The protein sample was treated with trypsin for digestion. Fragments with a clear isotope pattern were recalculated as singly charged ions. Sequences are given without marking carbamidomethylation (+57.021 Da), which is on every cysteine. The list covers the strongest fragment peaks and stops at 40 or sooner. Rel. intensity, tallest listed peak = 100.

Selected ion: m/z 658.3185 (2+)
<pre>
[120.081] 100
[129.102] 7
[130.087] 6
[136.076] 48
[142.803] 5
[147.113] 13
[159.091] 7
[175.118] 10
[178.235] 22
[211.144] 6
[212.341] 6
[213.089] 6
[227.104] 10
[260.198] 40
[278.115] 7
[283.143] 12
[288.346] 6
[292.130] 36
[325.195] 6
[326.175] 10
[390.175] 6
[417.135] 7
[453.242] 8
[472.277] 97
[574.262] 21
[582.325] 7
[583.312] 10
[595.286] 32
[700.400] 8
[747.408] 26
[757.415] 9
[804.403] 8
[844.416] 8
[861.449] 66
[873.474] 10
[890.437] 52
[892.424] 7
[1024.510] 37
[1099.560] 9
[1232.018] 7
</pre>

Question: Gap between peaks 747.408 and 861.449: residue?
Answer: With a residue mass of 114.043, asparagine (N) matches the gap of 114.041.

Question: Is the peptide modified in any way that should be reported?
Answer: No, none.

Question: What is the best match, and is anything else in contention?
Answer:
  SGFYNFQPDLK [secure]

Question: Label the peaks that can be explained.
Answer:
120.081 → Imm-F
129.102 → y1-H2O
130.087 → y1-NH3
136.076 → Imm-Y
147.113 → y1
213.089 → int. PD
260.198 → y2
278.115 → int. YN
292.130 → b3
326.175 → int. PDL
390.175 → int. NFQ
472.277 → y4
582.325 → y5-H2O
583.312 → y5-NH3
747.408 → y6
844.416 → y7-NH3
861.449 → y7
1024.510 → y8

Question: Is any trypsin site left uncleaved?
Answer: No, none.